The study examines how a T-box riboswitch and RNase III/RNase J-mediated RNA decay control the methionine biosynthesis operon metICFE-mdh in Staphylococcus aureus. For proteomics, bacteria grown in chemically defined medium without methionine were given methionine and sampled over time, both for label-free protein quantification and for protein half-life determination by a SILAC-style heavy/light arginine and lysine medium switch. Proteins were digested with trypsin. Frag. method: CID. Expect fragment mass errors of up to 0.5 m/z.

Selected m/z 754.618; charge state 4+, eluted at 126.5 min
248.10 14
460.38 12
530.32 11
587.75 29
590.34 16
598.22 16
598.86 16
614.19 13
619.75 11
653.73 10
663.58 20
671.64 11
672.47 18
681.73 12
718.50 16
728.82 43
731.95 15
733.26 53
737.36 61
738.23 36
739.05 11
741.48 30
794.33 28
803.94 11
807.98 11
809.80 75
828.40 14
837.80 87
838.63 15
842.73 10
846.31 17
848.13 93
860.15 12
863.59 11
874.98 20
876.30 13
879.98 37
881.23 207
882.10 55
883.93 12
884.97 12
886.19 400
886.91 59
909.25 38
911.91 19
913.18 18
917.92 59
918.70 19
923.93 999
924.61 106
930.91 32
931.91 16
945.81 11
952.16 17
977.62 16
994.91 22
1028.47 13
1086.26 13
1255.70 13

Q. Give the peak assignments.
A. 737.36: y12 2+ | 794.33: y13 2+ +I | 837.80: y14 2+ +S | 881.23: y15 2+ +S | 587.75: y15 3+ | 930.91: y16 2+ +V | 994.91: y17 2+ +K | 848.13: y21 3+ | 886.19: y22 3+ +N | 923.93: y23 3+ +L | 733.26: b6-NH3

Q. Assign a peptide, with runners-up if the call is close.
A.
- SC(cam)LNDC(cam)YDKVSSIYDHLVKEESLIK | confident, 99%

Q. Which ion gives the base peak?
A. You are looking at y23 3+ at m/z 923.93, which corresponds to the last 23 residues (LNDCYDKVSSIYDHLVKEESLIK), charge 3+.

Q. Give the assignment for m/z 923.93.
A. The ion observed at m/z 923.93 is y23 3+. It represents the last 23 residues (LNDCYDKVSSIYDHLVKEESLIK), charge 3+.

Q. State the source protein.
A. 6-phosphogluconate dehydrogenase, decarboxylating (NWMN_2201, A0A0H3KID5), residues 167 to 191.

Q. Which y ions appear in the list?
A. y12, y13, y14, y15, y16, y17, y21, y22 and y23.